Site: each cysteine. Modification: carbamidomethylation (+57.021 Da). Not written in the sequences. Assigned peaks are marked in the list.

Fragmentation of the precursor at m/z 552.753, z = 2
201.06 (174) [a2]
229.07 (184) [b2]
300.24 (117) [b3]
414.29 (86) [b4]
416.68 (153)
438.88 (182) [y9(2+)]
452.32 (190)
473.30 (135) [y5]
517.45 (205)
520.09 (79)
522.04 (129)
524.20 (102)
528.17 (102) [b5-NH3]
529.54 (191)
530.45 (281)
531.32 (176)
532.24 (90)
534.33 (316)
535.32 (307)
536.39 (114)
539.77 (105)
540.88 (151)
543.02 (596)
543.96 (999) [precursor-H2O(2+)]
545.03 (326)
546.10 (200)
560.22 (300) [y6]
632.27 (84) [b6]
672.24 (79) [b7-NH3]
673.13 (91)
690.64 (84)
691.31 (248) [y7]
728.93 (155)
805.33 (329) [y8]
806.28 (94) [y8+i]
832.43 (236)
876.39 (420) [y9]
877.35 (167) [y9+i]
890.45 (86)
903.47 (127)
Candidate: DLANMSGDGPK - confident, 99%
Modifications: none
Backbone bonds with an ion: 5 of 10
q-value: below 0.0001
Observed mass: 1103.491 Da
Order not fixed by the main ion series: D1-L2, G7-K11

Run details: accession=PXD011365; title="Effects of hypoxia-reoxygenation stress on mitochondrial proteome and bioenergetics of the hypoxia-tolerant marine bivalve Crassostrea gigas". The sample was obtained from Magallana gigas. Enzyme: trypsin. Method used for fragmentation: CID. The fragment scans are low resolution (about ±0.5 m/z).